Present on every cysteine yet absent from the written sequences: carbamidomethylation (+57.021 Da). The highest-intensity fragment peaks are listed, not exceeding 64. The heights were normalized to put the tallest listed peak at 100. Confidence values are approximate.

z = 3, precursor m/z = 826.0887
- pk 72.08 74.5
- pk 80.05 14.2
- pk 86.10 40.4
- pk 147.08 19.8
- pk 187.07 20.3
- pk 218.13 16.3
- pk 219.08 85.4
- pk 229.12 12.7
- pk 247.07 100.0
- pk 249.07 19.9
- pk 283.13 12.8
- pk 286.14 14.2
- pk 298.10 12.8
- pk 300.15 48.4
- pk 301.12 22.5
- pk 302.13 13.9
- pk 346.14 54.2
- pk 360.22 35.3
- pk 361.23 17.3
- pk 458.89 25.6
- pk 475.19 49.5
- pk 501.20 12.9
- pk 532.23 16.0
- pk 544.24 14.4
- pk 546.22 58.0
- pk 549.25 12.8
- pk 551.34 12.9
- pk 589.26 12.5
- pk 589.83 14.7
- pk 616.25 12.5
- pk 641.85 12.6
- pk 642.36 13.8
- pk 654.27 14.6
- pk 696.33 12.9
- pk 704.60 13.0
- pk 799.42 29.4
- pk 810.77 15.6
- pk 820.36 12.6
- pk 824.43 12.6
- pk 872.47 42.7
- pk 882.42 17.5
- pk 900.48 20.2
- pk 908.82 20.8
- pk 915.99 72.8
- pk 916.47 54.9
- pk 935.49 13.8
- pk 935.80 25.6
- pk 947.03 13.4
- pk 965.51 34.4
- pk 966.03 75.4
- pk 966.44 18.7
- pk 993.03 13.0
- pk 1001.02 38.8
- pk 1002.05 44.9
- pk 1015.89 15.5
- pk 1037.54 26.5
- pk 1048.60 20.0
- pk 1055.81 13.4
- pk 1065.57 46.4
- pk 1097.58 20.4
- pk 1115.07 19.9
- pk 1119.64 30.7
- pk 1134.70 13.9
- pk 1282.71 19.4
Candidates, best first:
1. DMVEAVSFSNLYAPEHLIVNVK selected as M+1 (0.90)
Modifications: none
Chemical formula: C112H175N27O34S
From protein: histidinol dehydrogenase (L484_025932, W9RFM1)
Location: 365-386
Measured neutral mass: 2475.244 Da (M+1 peak)
Ions assigned: imm(V) at 72.08; imm(L/I) at 86.10; a2 at 219.08; b2 at 247.07; int VEA at 300.15; b3 at 346.14; y3 at 360.22; b4 at 475.19; b5 at 546.22; y11++ at 641.85; y15++ at 872.47; y16++ at 915.99; y17++ at 965.51; y18++ at 1001.02; y9 at 1048.60; y19++ at 1065.57; y20++ at 1115.07; y10 at 1119.64; y11 at 1282.71

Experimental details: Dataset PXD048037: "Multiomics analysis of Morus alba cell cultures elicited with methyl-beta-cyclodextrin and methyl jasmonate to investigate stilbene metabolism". Taxon: Morus alba. The sample: material: suspension culture cells; extract: total protein, phenol extraction, tryptic digest; treatment: control (unelicited); time: 72 h. Proteolysis was carried out with trypsin. Run on 6550 iFunnel Q-TOF LC/MS, fragmented with CID.